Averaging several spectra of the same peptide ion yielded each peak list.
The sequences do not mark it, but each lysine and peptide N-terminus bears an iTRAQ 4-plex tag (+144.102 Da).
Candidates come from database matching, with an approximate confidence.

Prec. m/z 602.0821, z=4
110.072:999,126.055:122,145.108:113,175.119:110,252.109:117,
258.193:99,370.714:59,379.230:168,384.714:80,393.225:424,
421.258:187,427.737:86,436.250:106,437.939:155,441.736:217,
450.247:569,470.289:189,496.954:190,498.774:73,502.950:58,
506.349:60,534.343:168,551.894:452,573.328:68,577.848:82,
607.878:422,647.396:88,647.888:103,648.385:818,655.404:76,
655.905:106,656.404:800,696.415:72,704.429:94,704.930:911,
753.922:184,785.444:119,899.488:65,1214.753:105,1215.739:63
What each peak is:
175.119: y1 +R
753.922: y10 2+
502.950: y10 3+
258.193: b1 +L
421.258: b2 +Y
534.343: b3 +I
648.385: b4 +N
785.444: b5 +H
393.225: b5 2+
899.488: b6 +N
450.247: b6 2+
498.774: b7 2+ +P
1214.753: y8-H3PO4
607.878: y8-H3PO4 2+
656.404: y9-H3PO4 2+
704.930: y10-H3PO4 2+
384.714: b5-NH3 2+
441.736: b6-NH3 2+
506.349: a3
252.109: internal-NH
110.072: H immonium
145.108: intact tag
1215.739: y8-H3PO4 M+1
Top candidate: LYINHNPPPLSKS[Phospho]KER, about even, 50%; LYINHNPPPLS[Phospho]KSKER, about even, 50%
Species: Mus musculus

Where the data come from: The material is from Mus musculus. Which fragmentation method? HCD.